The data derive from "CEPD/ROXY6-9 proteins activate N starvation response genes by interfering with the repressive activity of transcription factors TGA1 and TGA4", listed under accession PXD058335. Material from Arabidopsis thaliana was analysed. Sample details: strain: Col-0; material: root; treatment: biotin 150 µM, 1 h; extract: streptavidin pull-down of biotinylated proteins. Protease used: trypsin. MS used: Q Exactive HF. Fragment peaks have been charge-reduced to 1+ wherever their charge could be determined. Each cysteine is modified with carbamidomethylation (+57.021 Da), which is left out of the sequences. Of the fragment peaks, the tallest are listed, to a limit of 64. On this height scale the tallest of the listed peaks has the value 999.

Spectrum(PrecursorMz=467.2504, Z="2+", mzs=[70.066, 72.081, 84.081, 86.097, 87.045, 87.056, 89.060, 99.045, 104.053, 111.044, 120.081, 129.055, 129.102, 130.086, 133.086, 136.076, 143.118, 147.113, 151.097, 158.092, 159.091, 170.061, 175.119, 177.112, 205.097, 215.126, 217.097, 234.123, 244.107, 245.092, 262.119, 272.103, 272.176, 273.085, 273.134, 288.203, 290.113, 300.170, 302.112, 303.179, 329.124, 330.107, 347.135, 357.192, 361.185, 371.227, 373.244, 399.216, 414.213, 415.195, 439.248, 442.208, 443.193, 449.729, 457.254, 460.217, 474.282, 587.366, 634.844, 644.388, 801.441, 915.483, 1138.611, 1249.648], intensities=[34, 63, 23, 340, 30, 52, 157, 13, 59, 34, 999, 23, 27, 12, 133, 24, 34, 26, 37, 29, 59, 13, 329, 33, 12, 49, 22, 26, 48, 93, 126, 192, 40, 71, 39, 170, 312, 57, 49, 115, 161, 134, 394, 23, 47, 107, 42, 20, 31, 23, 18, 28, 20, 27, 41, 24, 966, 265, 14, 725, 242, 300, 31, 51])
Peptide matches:
#1 [+27.9949]-NFGIWLR | moderate, 70%
#2 anything else | very low, 30%
Measured neutral mass: 932.486 Da
Peak assignments: 120.081 -> F immonium, 474.282 -> y3, 644.388 -> y5, 347.135 -> b3, 86.097 -> L/I immonium, 175.119 -> y1, 290.113 -> b2, 587.366 -> y4, 272.103 -> b2-H2O, 288.203 -> y2, 329.124 -> b3-H2O, 330.107 -> b3-NH3, 262.119 -> a2, 273.085 -> b2-NH3, 159.091 -> W immonium, 300.170 -> internal IW, 87.056 -> N immonium, 457.254 -> y3-NH3, 272.176 -> internal IW-CO, 158.092 -> y1-NH3, 442.208 -> b4-H2O, 460.217 -> b4, 357.192 -> internal GIW, 443.193 -> b4-NH3, 205.097 -> internal FG